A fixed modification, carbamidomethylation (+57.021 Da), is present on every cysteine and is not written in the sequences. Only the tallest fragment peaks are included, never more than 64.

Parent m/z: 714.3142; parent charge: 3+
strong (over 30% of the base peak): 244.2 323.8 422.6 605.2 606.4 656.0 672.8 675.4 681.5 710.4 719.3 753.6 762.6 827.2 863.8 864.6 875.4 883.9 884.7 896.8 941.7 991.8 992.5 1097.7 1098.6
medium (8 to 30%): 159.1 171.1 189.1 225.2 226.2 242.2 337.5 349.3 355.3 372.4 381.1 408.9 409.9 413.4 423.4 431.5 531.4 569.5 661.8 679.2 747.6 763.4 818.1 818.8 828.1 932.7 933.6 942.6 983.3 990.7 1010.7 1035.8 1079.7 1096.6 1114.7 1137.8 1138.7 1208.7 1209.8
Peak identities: 762.6 -> y15++; 896.8 -> b18++; 941.7 -> y18++; 719.3 -> y7 or y14++; 863.8 -> y9; 827.2 -> y16++; 1097.7 -> y11; 991.8 -> y19++; 606.4 -> y6; 1098.6 -> y11 isotope; 675.4 -> y13++; 883.9 -> y17++; 864.6 -> y9 isotope; 818.1 -> y16-H2O++; 661.8 -> y19+++; 242.2 -> b3-H2O; 159.1 -> b2; 1010.7 -> y10; 531.4 -> y5-H2O; 349.3 -> y3; 1035.8 -> y20++
Proposed sequence: ASTN(deam)NESSN(deam)HSFGSLGSLSDK [55%] / ASTNN(deam)ESSN(deam)HSFGSLGSLSDK [40%]
The site of the modification is ambiguous.
Protein's organism: Homo sapiens

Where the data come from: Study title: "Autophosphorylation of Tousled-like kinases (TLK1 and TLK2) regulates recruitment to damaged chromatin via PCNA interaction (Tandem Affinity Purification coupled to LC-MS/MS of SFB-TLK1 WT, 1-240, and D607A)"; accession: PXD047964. The sample comes from Homo sapiens. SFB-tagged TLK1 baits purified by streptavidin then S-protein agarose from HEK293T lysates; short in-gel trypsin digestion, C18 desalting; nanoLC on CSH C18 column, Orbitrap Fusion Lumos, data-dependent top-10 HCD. Cleavage enzyme: trypsin. Spectra were acquired on Orbitrap Fusion Lumos. Fragment tolerance: 0.5 m/z.